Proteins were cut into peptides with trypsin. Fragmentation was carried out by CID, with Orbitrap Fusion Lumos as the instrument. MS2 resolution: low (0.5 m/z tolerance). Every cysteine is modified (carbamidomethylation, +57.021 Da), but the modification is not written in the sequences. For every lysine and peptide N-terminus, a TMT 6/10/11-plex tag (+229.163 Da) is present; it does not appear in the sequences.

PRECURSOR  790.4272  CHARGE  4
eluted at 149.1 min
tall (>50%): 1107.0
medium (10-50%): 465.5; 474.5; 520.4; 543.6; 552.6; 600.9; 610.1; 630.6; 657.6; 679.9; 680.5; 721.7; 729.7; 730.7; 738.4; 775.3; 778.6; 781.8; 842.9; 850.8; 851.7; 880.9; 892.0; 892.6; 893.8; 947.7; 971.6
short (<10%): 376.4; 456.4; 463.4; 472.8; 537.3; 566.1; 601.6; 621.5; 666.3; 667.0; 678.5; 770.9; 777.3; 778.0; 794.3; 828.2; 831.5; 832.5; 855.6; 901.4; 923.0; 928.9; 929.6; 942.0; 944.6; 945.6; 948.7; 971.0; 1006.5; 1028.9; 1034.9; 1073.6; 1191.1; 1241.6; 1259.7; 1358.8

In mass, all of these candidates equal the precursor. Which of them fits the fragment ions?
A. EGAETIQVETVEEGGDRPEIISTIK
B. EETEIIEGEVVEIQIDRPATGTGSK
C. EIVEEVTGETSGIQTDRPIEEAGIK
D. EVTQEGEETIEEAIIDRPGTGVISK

Final answer: B, EETEIIEGEVVEIQIDRPATGTGSK. Counting the matched b and y ions gives 4 for A, 22 for B, 8 for C and 6 for D.

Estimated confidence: 0.99
Identified fragments:
376.4: y1
463.4: y2
474.5: y8++
520.4: y3
552.6: y9++
610.1: y10++
621.5: y4
630.6: b9++
678.5: y5
794.3: b12++
831.5: b5
850.8: b13++ or y7
901.4: y15++
929.6: y8-H2O
944.6: b6
945.6: b6 isotope
947.7: y8
948.7: y8 isotope
971.0: b15++
1073.6: b7
1107.0: b17++
1191.1: b19++
1259.7: b9
1358.8: b10